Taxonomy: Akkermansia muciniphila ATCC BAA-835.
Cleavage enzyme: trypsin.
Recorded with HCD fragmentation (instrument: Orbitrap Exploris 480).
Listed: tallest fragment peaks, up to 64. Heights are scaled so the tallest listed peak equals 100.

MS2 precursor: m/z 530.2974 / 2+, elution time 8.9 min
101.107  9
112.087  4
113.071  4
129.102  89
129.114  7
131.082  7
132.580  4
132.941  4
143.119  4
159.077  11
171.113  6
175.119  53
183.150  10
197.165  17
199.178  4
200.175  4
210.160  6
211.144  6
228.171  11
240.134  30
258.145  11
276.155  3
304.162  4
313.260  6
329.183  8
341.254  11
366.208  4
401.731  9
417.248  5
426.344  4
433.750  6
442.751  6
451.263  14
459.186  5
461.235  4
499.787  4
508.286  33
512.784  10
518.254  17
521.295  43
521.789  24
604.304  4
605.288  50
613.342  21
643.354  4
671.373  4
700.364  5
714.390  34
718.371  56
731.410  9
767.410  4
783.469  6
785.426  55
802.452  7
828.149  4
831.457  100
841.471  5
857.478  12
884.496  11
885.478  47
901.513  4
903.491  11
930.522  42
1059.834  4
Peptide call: GTVATGRIER
ID confidence: 99%
Modifications: none
Monoisotopic mass: 1058.5833 Da
Error: -2.8 ppm
Protein match: Elongation factor Tu (tuf, B2UQY9)
Neutral mass: 1058.580 Da
Annotation:
- 175.12: y(1)
- 304.16: y(2)
- 417.25: y(3)
- 731.41: y(6)
- 366.21: y(6)^2
- 802.45: y(7)
- 401.73: y(7)^2
- 901.51: y(8)
- 451.26: y(8)^2
- 159.08: b(2)
- 258.15: b(3)
- 329.18: b(4)
- 643.35: b(7)
- 885.48: b(9)
- 613.34: y(5)-NH3
- 714.39: y(6)-NH3
- 785.43: y(7)-NH3
- 884.50: y(8)-NH3
- 442.75: y(8)-NH3^2
- 240.13: b(3)-H2O
- 131.08: a(2)
- 521.30: prec-H2O^2
- 521.79: prec-NH3^2
- 143.12: VA-CO internal
- 171.11: VA internal
- 112.09: R-NH3 immonium
- 129.11: R immonium